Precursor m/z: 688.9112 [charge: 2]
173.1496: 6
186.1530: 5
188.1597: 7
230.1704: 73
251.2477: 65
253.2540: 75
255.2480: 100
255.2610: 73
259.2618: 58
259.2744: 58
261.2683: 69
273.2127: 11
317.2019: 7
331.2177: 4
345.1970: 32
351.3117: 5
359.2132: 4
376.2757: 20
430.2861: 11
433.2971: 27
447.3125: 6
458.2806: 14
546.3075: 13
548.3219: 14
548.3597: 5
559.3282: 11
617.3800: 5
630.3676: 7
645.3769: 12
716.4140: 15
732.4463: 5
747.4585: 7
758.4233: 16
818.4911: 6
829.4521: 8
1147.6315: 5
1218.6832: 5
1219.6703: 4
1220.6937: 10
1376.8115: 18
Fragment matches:
m/z 376.2757: y(1) +K(tmt)
m/z 447.3125: y(2) +A
m/z 548.3597: y(3) +T
m/z 747.4585: y(6) +GAA
m/z 818.4911: y(7) +A
m/z 345.1970: b(1) +(tmt)-D
m/z 458.2806: b(2) +I
m/z 559.3282: b(3) +T
m/z 630.3676: b(4) +A
m/z 758.4233: b(6) +GA
m/z 317.2019: a(1)
m/z 430.2861: a(2)
m/z 1376.8115: p
m/z 230.1704: cleaved tag
Call: (tmt)-DITAGAATAK(tmt)
Conf.: confident
Other possibilities: none found
Molecular formula: C54[13C]8H107N13[15N]2O19
Theoretical neutral mass: 1375.8077 Da
Bond coverage: 8 of 9
Protein: Insulin-like growth factor 2 receptor (MGAL_10B031949, A0A8B6CYI6)
Protein positions: 209-218
Observed mass: 1375.808 Da

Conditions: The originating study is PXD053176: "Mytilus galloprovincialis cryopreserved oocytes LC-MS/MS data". The sample derives from Mytilus galloprovincialis. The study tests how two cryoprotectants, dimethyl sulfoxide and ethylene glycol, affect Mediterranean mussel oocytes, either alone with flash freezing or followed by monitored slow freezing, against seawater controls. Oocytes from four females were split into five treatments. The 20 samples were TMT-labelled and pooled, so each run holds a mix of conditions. The sample: material: oocytes; multiplexed conditions: seawater control, DMSO 1.5 M, ethylene glycol 1.5 M, each cryoprotectant with flash freezing or monitored slow freezing; fraction: 4. Protease for the digest: trypsin. Data were collected on LTQ Orbitrap Elite.